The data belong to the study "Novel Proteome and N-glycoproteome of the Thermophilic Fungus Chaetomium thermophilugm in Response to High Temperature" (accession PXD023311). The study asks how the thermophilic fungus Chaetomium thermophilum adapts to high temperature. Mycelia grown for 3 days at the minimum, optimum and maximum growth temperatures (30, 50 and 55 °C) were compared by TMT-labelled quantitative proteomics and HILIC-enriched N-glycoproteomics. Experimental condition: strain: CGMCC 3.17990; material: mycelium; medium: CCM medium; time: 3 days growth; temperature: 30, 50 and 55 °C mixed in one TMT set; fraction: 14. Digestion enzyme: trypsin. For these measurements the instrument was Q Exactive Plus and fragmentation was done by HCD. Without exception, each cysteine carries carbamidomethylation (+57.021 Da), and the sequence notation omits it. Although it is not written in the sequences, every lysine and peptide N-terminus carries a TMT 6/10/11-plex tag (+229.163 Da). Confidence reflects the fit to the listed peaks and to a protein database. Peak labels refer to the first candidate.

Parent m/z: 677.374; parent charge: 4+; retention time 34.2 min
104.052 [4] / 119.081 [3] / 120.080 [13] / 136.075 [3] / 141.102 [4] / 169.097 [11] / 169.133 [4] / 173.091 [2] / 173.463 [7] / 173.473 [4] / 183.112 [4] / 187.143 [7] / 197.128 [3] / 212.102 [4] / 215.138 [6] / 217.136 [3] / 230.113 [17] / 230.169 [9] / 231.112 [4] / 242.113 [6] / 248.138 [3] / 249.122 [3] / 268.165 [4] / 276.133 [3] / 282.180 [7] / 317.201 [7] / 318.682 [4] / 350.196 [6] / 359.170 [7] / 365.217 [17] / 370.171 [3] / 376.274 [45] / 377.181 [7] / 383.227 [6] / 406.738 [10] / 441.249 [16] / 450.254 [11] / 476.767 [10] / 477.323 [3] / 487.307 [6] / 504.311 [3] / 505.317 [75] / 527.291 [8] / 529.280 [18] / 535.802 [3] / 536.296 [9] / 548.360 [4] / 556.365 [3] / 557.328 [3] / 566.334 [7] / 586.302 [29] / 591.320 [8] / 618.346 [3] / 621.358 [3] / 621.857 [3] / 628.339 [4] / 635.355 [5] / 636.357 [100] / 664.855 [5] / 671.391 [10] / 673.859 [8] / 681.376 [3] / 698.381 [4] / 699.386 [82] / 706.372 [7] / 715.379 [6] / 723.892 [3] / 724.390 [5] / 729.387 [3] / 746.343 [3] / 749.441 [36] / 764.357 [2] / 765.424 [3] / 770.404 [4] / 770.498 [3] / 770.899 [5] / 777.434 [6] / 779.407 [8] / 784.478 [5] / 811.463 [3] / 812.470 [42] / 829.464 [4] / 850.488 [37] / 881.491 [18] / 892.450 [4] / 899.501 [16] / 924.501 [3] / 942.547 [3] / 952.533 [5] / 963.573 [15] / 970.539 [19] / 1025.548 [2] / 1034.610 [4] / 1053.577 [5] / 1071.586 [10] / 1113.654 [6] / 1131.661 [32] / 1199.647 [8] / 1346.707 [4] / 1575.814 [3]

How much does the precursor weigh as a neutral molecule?
2705.467 Da, found by subtracting 1.00728 from the m/z and multiplying the difference by 4.

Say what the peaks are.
{"376.27": "y1 +K", "505.32": "y2 +E", "636.36": "y3 +M", "318.68": "y3²⁺", "749.44": "y4 +L", "850.49": "y5 +T", "963.57": "y6 +L", "1034.61": "y7 +A", "1131.66": "y8 +P", "566.33": "y8²⁺", "317.20": "b1 +S", "529.28": "b3 +PN(deam)", "586.30": "b4 +G", "699.39": "b5 +L", "812.47": "b6 +L", "899.50": "b7 +S", "970.54": "b8 +A", "1071.59": "b9 +T", "1199.65": "b10 +Q", "1346.71": "b11 +F", "1575.81": "b13 +TQ", "487.31": "y2-H2O", "618.35": "y3-H2O", "1113.65": "y8-H2O", "557.33": "y8-H2O²⁺", "621.36": "y9-H2O²⁺", "681.38": "b5-H2O", "881.49": "b7-H2O", "952.53": "b8-H2O", "1053.58": "b9-H2O", "671.39": "a5", "784.48": "a6", "942.55": "a8", "141.10": "internal PA-CO", "169.10": "internal PA", "173.09": "internal AT", "187.14": "internal LT-CO", "197.13": "internal LT-H2O", "212.10": "internal TQ-H2O", "215.14": "internal LT", "230.11": "internal TQ", "231.11": "internal FT-H2O", "248.14": "internal QF-CO", "249.12": "internal FT", "276.13": "internal QF", "282.18": "internal PAL", "359.17": "internal TQF-H2O", "377.18": "internal TQF", "383.23": "internal PALT", "104.05": "immonium M", "120.08": "immonium F", "230.17": "intact tag", "621.86": "y9-H2O²⁺ M+1"}

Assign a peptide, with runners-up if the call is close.
SPN(deam)GLLSATQFTQPALTLMEK
ID confidence: very high, 98%

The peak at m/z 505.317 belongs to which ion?
The ion y2 accounts for m/z 505.317: the last 2 residues (EK), charge 1+.

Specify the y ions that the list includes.
y1, y2, y3, y4, y5, y6, y7 and y8.

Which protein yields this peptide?
Fatty acid synthase subunit beta (CTHT_0037750, G0S867, Chaetomium thermophilum), residues 1798 to 1818.